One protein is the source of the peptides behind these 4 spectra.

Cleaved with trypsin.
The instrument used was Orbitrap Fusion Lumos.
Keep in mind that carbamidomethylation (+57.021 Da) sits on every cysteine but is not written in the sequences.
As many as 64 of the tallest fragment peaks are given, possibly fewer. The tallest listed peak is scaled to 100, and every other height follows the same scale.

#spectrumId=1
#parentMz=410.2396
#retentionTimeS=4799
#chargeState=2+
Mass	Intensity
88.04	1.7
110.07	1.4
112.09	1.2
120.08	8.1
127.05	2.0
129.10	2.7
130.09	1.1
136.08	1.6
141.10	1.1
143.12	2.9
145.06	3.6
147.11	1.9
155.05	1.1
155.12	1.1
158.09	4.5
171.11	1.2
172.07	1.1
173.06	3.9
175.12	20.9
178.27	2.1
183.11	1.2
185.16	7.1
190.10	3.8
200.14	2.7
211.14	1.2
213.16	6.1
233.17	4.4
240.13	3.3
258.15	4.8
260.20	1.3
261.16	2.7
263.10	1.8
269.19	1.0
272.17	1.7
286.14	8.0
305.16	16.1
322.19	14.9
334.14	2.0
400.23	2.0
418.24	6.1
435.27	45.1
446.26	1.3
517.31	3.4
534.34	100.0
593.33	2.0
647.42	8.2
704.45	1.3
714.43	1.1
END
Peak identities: 175.12 y1 +R | 322.19 y2 +F | 435.27 y3 +L | 534.34 y4 +V | 647.42 y5 +I | 704.45 y6 +G | 173.06 b2 +DG | 286.14 b3 +I | 158.09 y1-NH3 | 305.16 y2-NH3 | 418.24 y3-NH3 | 517.31 y4-NH3 | 155.05 b2-H2O | 88.04 a1 | 145.06 a2 | 258.15 a3 | 143.12 GI-CO internal | 171.11 GI internal | 185.16 IV-CO internal | 213.16 IV internal | 233.17 LF-CO internal | 261.16 LF internal | 112.09 immonium R-NH3 | 120.08 immonium F
Candidate: DGIVLFR (confidence 0.99)

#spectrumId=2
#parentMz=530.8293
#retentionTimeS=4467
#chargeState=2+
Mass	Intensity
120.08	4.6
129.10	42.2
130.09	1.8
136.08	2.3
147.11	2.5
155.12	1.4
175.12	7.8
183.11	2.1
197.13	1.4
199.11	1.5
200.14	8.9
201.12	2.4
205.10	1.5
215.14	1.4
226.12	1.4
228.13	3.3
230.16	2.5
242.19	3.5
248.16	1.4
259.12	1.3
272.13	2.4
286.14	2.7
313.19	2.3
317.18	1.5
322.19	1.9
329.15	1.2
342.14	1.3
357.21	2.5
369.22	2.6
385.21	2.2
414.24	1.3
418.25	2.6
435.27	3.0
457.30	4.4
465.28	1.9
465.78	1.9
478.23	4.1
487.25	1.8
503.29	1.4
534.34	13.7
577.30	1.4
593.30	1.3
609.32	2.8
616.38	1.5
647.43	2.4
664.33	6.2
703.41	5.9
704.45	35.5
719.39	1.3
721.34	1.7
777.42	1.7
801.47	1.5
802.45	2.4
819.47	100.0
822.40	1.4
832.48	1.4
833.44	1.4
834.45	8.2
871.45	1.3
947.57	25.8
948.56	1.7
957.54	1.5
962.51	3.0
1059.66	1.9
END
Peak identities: 175.12 y1 +R | 322.19 y2 +F | 435.27 y3 +L | 534.34 y4 +V | 647.43 y5 +I | 704.45 y6 +G | 819.47 y7 +D | 947.57 y8 +K | 242.19 b2 +LK | 357.21 b3 +D | 414.24 b4 +G | 418.25 y3-NH3 | 801.47 y7-H2O | 802.45 y7-NH3 | 465.28 y8-H2O²⁺ | 465.78 y8-NH3²⁺ | 199.11 b4-NH3²⁺ | 286.14 DGI internal | 385.21 DGIV internal | 120.08 immonium F
Candidate: LKDGIVLFR (confidence 0.99)
Another precursor seems to contribute: NLQQIGASLSVTSDR, 3+, precursor 530.28. Ions: 228.13 b2 | 478.23 y4 | 577.30 y5 | 664.33 y6 | 777.42 y7

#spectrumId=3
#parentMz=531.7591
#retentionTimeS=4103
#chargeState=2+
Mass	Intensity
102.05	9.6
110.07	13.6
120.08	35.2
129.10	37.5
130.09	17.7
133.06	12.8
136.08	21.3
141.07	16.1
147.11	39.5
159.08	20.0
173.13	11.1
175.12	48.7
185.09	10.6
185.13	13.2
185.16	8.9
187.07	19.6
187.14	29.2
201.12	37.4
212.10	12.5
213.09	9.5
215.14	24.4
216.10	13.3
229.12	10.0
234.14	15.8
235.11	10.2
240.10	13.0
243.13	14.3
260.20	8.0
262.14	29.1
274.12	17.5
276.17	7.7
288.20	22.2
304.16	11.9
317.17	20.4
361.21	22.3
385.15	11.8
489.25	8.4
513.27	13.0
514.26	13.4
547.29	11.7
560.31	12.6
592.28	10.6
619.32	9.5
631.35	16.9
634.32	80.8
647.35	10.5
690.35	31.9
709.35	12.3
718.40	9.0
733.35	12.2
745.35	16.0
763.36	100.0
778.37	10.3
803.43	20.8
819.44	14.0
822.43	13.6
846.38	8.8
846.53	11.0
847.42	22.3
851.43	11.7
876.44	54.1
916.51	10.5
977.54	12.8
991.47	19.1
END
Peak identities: 147.11 y1 +K | 262.14 y2 +D | 361.21 y3 +V | 547.29 y4 +W | 634.32 y5 +S | 763.36 y6 +E | 876.44 y7 +I | 991.47 y8 +D | 187.07 b2 +AD | 129.10 y1-H2O | 130.09 y1-NH3 | 745.35 y6-H2O | 159.08 a2 | 102.05 immonium E
Candidate: ADIESWVDK (confidence 0.99)

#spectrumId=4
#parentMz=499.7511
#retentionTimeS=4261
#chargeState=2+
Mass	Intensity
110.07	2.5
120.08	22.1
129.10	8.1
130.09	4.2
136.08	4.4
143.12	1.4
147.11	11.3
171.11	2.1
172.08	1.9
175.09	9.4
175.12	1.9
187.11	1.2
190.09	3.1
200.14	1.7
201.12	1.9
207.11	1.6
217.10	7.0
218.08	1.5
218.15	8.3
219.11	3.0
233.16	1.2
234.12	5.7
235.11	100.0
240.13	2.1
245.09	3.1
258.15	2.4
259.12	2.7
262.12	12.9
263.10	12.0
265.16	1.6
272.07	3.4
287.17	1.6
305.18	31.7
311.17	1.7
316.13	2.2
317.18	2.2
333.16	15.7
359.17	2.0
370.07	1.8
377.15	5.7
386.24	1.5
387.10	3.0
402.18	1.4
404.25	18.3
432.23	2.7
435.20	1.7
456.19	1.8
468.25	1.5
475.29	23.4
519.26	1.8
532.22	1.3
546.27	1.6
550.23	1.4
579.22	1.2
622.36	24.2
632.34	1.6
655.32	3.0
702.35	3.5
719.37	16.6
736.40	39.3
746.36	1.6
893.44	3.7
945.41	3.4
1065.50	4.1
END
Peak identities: 147.11 y1 +K | 218.15 y2 +A | 305.18 y3 +S | 404.25 y4 +V | 475.29 y5 +A | 622.36 y6 +F | 736.40 y7 +N | 263.10 b2 +DF | 377.15 b3 +N | 129.10 y1-H2O | 130.09 y1-NH3 | 200.14 y2-H2O | 201.12 y2-NH3 | 287.17 y3-H2O | 386.24 y4-H2O | 719.37 y7-NH3 | 245.09 b2-H2O | 235.11 a2 | 143.12 AV-CO internal | 171.11 AV internal | 187.11 VS internal | 219.11 FA internal | 234.12 FN-CO internal | 240.13 AVS-H2O internal | 258.15 AVS internal | 262.12 FN internal | 333.16 NFA internal | 432.23 NFAV internal | 120.08 immonium F
Candidate: DFNFAVSAK (confidence 0.99)

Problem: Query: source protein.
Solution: Protein disulfide-isomerase (g.28161, A0A1B6EMG6, Cuerna arida).

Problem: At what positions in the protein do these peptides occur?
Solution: LKDGIVLFR (192-200), DGIVLFR (194-200), ADIESWVDK (222-230), DFNFAVSAK (284-292).

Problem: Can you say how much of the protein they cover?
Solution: Of 487 residues, they cover 27 (6%).